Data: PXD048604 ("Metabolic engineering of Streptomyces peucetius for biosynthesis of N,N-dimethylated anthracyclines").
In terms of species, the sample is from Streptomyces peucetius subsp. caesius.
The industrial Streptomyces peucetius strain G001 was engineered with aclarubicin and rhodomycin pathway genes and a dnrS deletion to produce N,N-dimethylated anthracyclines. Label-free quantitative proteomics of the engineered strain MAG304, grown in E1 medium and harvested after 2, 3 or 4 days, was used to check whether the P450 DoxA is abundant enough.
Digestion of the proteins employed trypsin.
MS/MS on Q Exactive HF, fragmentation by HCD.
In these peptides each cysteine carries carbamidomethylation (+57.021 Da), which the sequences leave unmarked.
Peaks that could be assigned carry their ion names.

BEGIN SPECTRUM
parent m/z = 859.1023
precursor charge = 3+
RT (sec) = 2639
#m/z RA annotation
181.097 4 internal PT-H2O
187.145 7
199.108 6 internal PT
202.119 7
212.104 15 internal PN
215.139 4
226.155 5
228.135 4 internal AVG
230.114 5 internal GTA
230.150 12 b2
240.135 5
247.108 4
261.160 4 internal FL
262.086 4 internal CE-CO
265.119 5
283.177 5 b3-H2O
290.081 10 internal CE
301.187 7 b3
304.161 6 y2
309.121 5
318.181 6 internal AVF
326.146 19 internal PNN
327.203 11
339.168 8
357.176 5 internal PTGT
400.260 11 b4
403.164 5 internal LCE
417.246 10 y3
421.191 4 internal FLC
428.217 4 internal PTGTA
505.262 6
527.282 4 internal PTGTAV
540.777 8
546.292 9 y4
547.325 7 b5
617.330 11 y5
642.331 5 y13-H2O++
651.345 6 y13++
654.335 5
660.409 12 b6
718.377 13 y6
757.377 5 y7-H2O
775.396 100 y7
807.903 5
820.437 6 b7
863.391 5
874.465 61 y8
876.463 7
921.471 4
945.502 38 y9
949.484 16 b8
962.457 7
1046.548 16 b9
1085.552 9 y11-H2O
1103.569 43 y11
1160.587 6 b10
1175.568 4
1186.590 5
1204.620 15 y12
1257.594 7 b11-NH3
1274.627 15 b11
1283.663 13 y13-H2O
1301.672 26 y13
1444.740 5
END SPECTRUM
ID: TKAVFLCEPNNPTGTAVGTAELER [99%]
Modifications: only the fixed ones
Monoisotopic mass: 2574.2748 Da
Explained intensity: 83%
Bond coverage: 20 of 23
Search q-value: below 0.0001
Precursor neutral mass: 2574.285 Da